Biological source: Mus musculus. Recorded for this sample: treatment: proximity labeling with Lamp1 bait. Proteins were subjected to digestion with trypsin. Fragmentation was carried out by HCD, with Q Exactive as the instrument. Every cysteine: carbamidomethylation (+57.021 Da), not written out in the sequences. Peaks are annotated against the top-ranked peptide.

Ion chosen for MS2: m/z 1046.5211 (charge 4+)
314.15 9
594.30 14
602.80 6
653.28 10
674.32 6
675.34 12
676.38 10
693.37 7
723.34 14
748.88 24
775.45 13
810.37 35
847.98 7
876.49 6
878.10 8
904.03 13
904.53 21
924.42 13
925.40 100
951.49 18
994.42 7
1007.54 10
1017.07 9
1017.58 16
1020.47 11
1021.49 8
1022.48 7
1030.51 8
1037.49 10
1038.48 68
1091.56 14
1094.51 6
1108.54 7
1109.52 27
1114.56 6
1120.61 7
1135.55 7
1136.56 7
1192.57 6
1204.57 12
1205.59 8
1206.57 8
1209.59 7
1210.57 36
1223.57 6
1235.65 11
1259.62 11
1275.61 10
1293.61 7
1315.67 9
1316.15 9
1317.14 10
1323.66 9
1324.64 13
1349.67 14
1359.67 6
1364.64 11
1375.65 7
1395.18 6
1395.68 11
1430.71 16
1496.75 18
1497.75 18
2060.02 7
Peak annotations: 594.30 = y5, 675.34 = b13²⁺, 676.38 = b7, 723.34 = y6, 748.88 = b14²⁺, 775.45 = b8, 810.37 = y7, 876.49 = b9, 925.40 = y8, 1007.54 = b10, 1020.47 = y9-H2O, 1021.49 = b19-NH3²⁺, 1030.51 = prec-CH4SO⁴⁺, 1038.48 = y9, 1109.52 = y10, 1120.61 = b11, 1192.57 = y11-H2O, 1210.57 = y11, 1235.65 = b12, 1259.62 = b23²⁺, 1316.15 = b24²⁺, 1323.66 = y12, 1349.67 = b13, 1359.67 = b25²⁺, 1395.18 = b26²⁺, 1395.68 = b26²⁺ M+1, 1430.71 = b27²⁺, 1496.75 = b14, 1497.75 = b14 M+1
Best match: AALPSHVVTMLDNFPTNLHPM[+15.9949]SQLSAAITALN[+0.9840]SESNFAR
Assignment confidence: high, 90%
Mods: oxidation on M21 and deamidation on N32
Chemical formula: C182H288N50O59S2
Theoretical neutral mass: 4182.0514 Da
Precursor mass error: +0.9 ppm
Explained intensity: 62%
Bonds covered: 20 of 38
Taxon: Mus musculus
Observed mass: 4182.055 Da